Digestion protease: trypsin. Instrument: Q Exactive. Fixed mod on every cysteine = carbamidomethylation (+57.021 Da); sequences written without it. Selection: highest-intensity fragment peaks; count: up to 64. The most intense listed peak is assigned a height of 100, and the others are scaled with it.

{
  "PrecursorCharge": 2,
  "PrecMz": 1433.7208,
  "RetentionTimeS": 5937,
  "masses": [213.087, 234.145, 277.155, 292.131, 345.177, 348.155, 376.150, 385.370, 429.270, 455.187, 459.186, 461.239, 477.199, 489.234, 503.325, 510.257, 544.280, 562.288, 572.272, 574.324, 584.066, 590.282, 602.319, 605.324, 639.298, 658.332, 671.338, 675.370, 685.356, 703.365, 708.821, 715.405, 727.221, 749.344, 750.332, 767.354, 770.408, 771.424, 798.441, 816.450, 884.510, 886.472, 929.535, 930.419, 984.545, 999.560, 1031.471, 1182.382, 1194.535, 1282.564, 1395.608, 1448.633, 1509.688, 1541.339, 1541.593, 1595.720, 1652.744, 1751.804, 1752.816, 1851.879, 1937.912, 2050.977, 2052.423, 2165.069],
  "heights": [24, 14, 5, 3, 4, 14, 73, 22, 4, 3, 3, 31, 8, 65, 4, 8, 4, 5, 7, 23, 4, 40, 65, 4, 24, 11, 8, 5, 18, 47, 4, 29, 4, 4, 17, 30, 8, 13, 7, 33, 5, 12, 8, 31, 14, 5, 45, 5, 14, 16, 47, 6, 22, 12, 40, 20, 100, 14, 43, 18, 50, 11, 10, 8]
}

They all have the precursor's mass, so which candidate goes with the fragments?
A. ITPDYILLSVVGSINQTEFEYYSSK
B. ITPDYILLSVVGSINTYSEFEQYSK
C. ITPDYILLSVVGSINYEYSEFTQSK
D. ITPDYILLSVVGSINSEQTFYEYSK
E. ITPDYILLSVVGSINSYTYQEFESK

E, ITPDYILLSVVGSINSYTYQEFESK.

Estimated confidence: secure, 99%
Ions assigned:
mz,ion
234.145,y2
510.257,y4
639.298,y5
767.354,y6
930.419,y7
1031.471,y8
1194.535,y9
1395.608,y11
1595.720,y13
1652.744,y14
1751.804,y15
1937.912,y17
2050.977,y18
590.282,b5
703.365,b6
816.450,b7
929.535,b8
345.177,y3-H2O
749.344,y6-H2O
750.332,y6-NH3
572.272,b5-H2O
685.356,b6-H2O
798.441,b7-H2O
562.288,a5
675.370,a6
213.087,int PD
277.155,int YI
292.131,int YQ
376.150,int PDY
477.199,int TPDY
489.234,int PDYI
503.325,int YILL
602.319,int PDYIL
715.405,int PDYILL